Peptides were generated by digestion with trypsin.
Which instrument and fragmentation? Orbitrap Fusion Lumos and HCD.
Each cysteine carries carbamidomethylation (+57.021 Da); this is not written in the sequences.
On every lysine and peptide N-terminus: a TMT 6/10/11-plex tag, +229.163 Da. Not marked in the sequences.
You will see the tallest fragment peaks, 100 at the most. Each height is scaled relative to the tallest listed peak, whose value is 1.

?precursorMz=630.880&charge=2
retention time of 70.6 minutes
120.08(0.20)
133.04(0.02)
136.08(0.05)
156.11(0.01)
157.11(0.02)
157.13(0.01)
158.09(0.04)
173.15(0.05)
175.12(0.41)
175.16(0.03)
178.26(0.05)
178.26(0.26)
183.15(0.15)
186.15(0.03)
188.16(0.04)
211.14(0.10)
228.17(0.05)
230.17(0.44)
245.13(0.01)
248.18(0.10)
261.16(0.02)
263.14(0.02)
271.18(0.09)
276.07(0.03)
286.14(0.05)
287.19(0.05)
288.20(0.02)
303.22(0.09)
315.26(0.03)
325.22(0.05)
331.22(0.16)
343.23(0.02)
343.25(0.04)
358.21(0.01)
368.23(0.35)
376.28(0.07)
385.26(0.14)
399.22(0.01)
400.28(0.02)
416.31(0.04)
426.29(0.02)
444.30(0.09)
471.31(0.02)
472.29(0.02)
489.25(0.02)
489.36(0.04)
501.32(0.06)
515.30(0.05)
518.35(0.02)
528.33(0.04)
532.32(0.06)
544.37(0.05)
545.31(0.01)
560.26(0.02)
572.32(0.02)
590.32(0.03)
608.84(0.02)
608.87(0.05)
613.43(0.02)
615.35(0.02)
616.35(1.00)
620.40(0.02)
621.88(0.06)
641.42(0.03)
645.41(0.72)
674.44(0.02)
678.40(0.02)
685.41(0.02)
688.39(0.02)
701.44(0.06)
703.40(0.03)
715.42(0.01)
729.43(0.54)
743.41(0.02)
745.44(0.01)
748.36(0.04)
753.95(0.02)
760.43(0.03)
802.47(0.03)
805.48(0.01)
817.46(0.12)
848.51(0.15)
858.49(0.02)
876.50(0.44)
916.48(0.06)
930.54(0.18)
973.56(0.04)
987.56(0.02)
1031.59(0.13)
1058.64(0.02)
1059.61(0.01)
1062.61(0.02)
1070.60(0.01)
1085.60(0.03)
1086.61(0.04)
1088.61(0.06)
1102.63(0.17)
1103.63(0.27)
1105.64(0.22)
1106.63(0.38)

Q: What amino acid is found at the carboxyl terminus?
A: Arginine (R)

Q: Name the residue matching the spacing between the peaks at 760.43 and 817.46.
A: The gap is 57.03, which matches glycine (G), residue mass 57.02.

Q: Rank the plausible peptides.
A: TLGDLFPLR (99%)

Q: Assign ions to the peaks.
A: immonium F = 120.08; y1-H2O = 157.11; y1-NH3 = 158.09; y1 = 175.12; internal-PL-CO = 183.15; internal-PL = 211.14; intact tag = 230.17; internal-FP = 245.13; internal-LF = 261.16; y2-NH3 = 271.18; internal-LGD = 286.14; y2 = 288.20; a1 = 303.22; b1 = 331.22; internal-LFP = 358.21; y3-NH3 = 368.23; y3 = 385.26; internal-LGDL = 399.22; a2 = 416.31; b2-H2O = 426.29; b2 = 444.30; b3 = 501.32; y4-NH3 = 515.30; y4 = 532.32; b4 = 616.35; precursor-H2O 2+ = 621.88; y5 = 645.41; a5 = 701.44; b5 = 729.43; y6-NH3 = 743.41; y6 = 760.43; y7 = 817.46; a6 = 848.51; b6-H2O = 858.49; b6 = 876.50; y8 = 930.54; b7 = 973.56

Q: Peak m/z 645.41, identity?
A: Peak m/z 645.41 -> y5: the last 5 residues (LFPLR), charge 1+.